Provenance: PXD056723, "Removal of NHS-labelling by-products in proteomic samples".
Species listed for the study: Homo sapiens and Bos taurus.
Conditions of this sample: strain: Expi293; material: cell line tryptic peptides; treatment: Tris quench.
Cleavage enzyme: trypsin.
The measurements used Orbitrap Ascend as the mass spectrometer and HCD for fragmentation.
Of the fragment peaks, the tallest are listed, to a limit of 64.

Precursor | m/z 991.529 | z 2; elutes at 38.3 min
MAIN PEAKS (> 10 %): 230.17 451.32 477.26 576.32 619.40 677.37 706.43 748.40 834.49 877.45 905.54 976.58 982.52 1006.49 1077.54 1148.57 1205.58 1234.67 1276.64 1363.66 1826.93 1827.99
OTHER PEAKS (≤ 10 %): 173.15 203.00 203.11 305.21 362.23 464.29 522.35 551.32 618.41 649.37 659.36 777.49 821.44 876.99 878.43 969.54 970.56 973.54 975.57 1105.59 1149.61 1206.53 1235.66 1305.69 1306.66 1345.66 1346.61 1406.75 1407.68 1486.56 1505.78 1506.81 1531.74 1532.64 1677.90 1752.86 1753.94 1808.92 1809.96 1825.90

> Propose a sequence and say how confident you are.
[+304.2071]-GDVTAEEAAGASPAK[+304.2071]
Probability: 99%

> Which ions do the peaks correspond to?
305.21 cleaved tag
362.23 b1
451.32 y1
477.26 b2
522.35 y2
576.32 b3
619.40 y3
659.36 b4-H2O
677.37 b4
706.43 y4
748.40 b5
777.49 y5
834.49 y6
877.45 b6
905.54 y7
976.58 y8
982.52 p-H2O++
1006.49 b7
1077.54 b8
1105.59 y9
1148.57 b9
1205.58 b10
1234.67 y10
1276.64 b11
1305.69 y11
1345.66 b12-H2O
1363.66 b12
1406.75 y12
1505.78 y13
1531.74 b14

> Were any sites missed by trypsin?
None.

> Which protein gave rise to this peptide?
MARCKS-related protein (MARCKSL1, P49006, Homo sapiens), residues 11 to 25; the same sequence is also encoded elsewhere (other genes: 1).